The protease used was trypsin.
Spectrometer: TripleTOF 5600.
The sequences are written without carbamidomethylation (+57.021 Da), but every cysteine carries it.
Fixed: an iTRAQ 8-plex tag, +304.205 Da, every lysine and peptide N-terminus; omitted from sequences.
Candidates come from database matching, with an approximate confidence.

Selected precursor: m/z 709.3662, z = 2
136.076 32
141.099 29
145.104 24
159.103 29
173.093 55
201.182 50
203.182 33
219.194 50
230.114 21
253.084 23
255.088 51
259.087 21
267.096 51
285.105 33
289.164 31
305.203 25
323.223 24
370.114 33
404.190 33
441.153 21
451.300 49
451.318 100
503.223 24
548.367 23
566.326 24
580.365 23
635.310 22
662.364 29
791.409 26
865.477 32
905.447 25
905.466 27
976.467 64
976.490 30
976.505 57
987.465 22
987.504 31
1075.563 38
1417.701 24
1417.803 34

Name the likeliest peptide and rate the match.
{"EDIENAVLGGP": "firm"}

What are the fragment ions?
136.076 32 ?
141.099 29 ?
145.104 24 ?
159.103 29 ?
173.093 55 y2
201.182 50 ?
203.182 33 ?
219.194 50 ?
230.114 21 y3
253.084 23 ?
255.088 51 ?
259.087 21 ?
267.096 51 ?
285.105 33 ?
289.164 31 ?
305.203 25 ?
323.223 24 ?
370.114 33 ?
404.190 33 ?
441.153 21 ?
451.300 49 ?
451.318 100 ?
503.223 24 ?
548.367 23 ?
566.326 24 ?
580.365 23 ?
635.310 22 ?
662.364 29 b3
791.409 26 b4
865.477 32 ?
905.447 25 b5
905.466 27 ?
976.467 64 ?
976.490 30 b6
976.505 57 ?
987.465 22 ?
987.504 31 ?
1075.563 38 b7
1417.701 24 ?
1417.803 34 ?